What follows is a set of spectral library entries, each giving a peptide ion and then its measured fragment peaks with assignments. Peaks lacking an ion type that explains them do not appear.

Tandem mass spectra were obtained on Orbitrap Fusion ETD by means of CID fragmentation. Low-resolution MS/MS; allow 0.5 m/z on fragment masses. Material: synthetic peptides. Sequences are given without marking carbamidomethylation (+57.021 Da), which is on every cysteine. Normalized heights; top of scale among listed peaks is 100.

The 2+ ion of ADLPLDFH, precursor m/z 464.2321
<peaks>
peak_mz:187.09 | rel_int:3 | id:b2
peak_mz:272.15 | rel_int:5 | id:a3
peak_mz:300.16 | rel_int:28 | id:b3
peak_mz:303.12 | rel_int:6 | id:y2
peak_mz:314.79 | rel_int:11 | id:y5^2+
peak_mz:371.21 | rel_int:35 | id:y6^2+
peak_mz:379.20 | rel_int:5 | id:b4-H2O
peak_mz:418.22 | rel_int:5 | id:y3
peak_mz:419.26 | rel_int:2 | id:y3 13C
peak_mz:455.18 | rel_int:59 | id:precursor-H2O^2+
peak_mz:531.25 | rel_int:9 | id:y4
peak_mz:532.22 | rel_int:2 | id:y4 13C
peak_mz:607.35 | rel_int:2 | id:b6-H2O
peak_mz:608.45 | rel_int:1 | id:b6-H2O 13C
peak_mz:625.32 | rel_int:4 | id:b6
peak_mz:626.37 | rel_int:1 | id:b6 13C
peak_mz:628.29 | rel_int:100 | id:y5
peak_mz:629.24 | rel_int:21 | id:y5 13C
peak_mz:741.42 | rel_int:10 | id:y6
peak_mz:742.39 | rel_int:3 | id:y6 13C
</peaks>
Confidence: 99%

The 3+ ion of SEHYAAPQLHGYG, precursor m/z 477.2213
<peaks>
peak_mz:321.27 | rel_int:12 | id:b6-H2O^2+
peak_mz:330.19 | rel_int:9 | id:b6^2+
peak_mz:378.75 | rel_int:8 | id:b7^2+
peak_mz:386.31 | rel_int:100 | id:y7^2+
peak_mz:433.23 | rel_int:5 | id:y4
peak_mz:442.93 | rel_int:39 | id:b8^2+
peak_mz:546.27 | rel_int:11 | id:y5
peak_mz:547.40 | rel_int:3 | id:y5 13C
peak_mz:588.14 | rel_int:3 | id:b5
peak_mz:596.33 | rel_int:3 | id:b11^2+
peak_mz:607.26 | rel_int:3 | id:y11^2+
peak_mz:659.22 | rel_int:48 | id:b6
peak_mz:660.30 | rel_int:9 | id:b6 13C
peak_mz:674.36 | rel_int:5 | id:y6
peak_mz:677.88 | rel_int:30 | id:b12^2+
peak_mz:771.36 | rel_int:16 | id:y7
peak_mz:772.38 | rel_int:3 | id:y7 13C
</peaks>
Confidence: 99%

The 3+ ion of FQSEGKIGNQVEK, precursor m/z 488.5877
<peaks>
peak_mz:276.10 | rel_int:14 | id:y2 or b2
peak_mz:482.68 | rel_int:27 | id:precursor-H2O^3+
peak_mz:551.46 | rel_int:5 | id:y10^2+
peak_mz:595.01 | rel_int:100 | id:y11^2+ or b11^2+
peak_mz:659.04 | rel_int:6 | id:y12^2+
peak_mz:674.31 | rel_int:2 | id:y6
</peaks>
Confidence: 99%

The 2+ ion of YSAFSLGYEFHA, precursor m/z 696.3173
<peaks>
peak_mz:233.07 | rel_int:12 | id:b2-H2O
peak_mz:304.13 | rel_int:17 | id:b3-H2O
peak_mz:441.18 | rel_int:18 | id:a4
peak_mz:469.18 | rel_int:13 | id:b4
peak_mz:503.24 | rel_int:25 | id:y4
peak_mz:538.26 | rel_int:9 | id:b5-H2O
peak_mz:666.22 | rel_int:40 | id:y5
peak_mz:667.30 | rel_int:17 | id:y5 13C
peak_mz:669.29 | rel_int:42 | id:b6
peak_mz:670.31 | rel_int:17 | id:b6 13C
peak_mz:687.33 | rel_int:54 | id:precursor-H2O^2+
peak_mz:723.34 | rel_int:100 | id:y6
peak_mz:724.36 | rel_int:48 | id:y6 13C
peak_mz:726.40 | rel_int:13 | id:b7
peak_mz:836.36 | rel_int:40 | id:y7
peak_mz:837.39 | rel_int:26 | id:y7 13C
peak_mz:889.42 | rel_int:13 | id:b8
peak_mz:923.32 | rel_int:65 | id:y8
peak_mz:1070.47 | rel_int:29 | id:y9
peak_mz:1071.51 | rel_int:21 | id:y9 13C
peak_mz:1141.49 | rel_int:19 | id:y10
</peaks>
Confidence: 99%